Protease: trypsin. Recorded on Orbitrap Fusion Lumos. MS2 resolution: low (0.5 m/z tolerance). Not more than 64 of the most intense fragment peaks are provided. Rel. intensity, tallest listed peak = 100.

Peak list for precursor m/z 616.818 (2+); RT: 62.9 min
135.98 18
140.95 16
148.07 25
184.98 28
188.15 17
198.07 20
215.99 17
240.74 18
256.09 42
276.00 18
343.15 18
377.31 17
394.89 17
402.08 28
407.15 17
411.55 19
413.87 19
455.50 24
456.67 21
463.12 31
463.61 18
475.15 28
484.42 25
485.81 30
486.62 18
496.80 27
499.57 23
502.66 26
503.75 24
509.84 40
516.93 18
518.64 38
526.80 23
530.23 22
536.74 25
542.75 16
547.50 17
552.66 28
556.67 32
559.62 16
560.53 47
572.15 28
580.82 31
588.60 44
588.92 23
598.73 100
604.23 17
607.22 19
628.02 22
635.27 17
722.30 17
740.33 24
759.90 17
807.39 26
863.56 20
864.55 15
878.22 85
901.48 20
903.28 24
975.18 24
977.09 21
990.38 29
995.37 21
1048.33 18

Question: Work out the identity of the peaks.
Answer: immonium Y = 135.98, b2 = 184.98, b3 = 256.09, y11 2+ = 560.53, y5 = 635.27, y7 = 807.39, y8 = 878.22, y10 = 1048.33

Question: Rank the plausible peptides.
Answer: LAAVAGDYPEAR [very high]

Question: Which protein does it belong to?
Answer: LuxR family transcriptional regulator (H16_B0754, Q0K373), residues 525 to 536.

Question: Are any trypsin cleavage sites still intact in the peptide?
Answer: The peptide contains none.

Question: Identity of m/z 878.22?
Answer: The signal at m/z 878.22 corresponds to y8, namely the last 8 residues (AGDYPEAR), charge 1+.